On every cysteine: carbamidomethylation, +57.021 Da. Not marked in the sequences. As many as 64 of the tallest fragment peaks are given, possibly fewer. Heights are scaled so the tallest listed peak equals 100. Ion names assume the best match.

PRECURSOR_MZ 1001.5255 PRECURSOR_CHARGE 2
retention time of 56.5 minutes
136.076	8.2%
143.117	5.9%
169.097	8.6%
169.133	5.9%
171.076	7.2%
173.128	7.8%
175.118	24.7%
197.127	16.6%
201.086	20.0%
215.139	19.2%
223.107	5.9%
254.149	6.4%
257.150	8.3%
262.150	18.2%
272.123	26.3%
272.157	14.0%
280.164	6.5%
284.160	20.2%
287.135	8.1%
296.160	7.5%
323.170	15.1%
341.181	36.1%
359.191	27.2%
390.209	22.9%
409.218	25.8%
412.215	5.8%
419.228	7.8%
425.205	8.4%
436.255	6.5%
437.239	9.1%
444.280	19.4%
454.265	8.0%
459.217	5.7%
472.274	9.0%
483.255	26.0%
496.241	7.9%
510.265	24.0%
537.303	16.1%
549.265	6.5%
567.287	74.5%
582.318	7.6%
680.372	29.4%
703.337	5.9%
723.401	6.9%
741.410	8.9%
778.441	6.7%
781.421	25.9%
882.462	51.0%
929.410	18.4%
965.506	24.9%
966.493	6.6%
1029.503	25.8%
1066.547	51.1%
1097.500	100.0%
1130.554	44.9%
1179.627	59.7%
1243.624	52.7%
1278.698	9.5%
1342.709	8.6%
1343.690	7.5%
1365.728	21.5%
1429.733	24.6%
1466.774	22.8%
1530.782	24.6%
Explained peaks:
* 175.118 = y(1)
* 262.150 = y(2)
* 409.218 = y(3)
* 510.265 = y(4)
* 567.287 = y(5)
* 680.372 = y(6)
* 781.421 = y(7)
* 882.462 = y(8)
* 1029.503 = y(9)
* 1130.554 = y(10)
* 1243.624 = y(11)
* 1342.709 = y(12)
* 1429.733 = y(13)
* 1530.782 = y(14)
* 359.191 = b(4)
* 472.274 = b(5)
* 965.506 = y(9)-64
* 1066.547 = y(10)-64
* 1179.627 = y(11)-64
* 1278.698 = y(12)-64
* 1365.728 = y(13)-64
* 1466.774 = y(14)-64
* 171.076 = b(2)-18
* 284.160 = b(3)-18
* 341.181 = b(4)-18
* 454.265 = b(5)-18
* 741.410 = b(8)-18
* 444.280 = a(5)
* 197.127 = int. IT-18
* 215.139 = int. IT
* 419.228 = int. LGTF
Assignment: TSLGITSVLTM[Oxidation]TTLGTFSR
Confidence: 0.98
Close rivals: none
Chemical formula: C86H148N22O30S
Organism: Homo sapiens
Measured neutral mass: 2001.036 Da
Order not shown by the fragments: T1-G4

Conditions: organism=Homo sapiens. Proteolytic enzyme: trypsin. Fragment ions were generated by HCD.